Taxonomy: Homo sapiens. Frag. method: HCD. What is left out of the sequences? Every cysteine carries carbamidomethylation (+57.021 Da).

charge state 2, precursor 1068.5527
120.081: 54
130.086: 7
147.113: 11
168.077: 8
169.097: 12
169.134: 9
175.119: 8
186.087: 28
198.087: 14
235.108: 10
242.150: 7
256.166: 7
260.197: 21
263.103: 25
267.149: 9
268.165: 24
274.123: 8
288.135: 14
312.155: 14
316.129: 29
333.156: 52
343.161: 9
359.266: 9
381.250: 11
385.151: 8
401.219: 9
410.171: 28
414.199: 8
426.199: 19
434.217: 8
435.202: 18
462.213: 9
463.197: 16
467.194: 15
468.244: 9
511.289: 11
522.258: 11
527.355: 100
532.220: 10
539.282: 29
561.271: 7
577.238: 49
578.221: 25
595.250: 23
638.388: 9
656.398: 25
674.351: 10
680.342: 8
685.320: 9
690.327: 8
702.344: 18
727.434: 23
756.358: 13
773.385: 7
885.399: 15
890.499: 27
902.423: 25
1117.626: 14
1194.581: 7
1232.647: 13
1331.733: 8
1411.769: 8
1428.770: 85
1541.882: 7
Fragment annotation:
- 120.081: F immonium
- 130.086: y1-NH3
- 147.113: y1
- 168.077: b2-H2O
- 169.097: int. PA
- 186.087: b2
- 235.108: int. YA
- 260.197: y2
- 263.103: int. FD
- 268.165: int. PAV
- 312.155: int. PVD
- 316.129: b3-NH3
- 333.156: b3
- 343.161: int. DNL
- 359.266: y3
- 381.250: int. PAVL
- 410.171: int. FFD
- 426.199: int. PVDN
- 462.213: b4-H2O
- 463.197: b4-NH3
- 467.194: int. GFFD
- 527.355: y5
- 539.282: int. PVDNL
- 577.238: b5-H2O
- 578.221: b5-NH3
- 595.250: b5
- 638.388: y6-H2O
- 656.398: y6
- 690.327: b6-H2O
- 702.344: int. PVDNLY
- 727.434: y7
- 890.499: y8
- 1117.626: y10
- 1232.647: y11
- 1331.733: y12
- 1428.770: y13
Proposed peptide: QGFFDIPVDNLYAEPAVLK
ID confidence: high
Elemental formula: C101H150N22O29; Calculated monoisotopic mass: 2135.0939 Da; Explained intensity: 75%; Protein: Ribose-phosphate pyrophosphokinase 1 (PRPS1, P60891); Organism: Homo sapiens; Precursor neutral mass: 2135.091 Da; Residues the ladder does not order: Q1-G2, F4-D5, N10-L11, P15-A16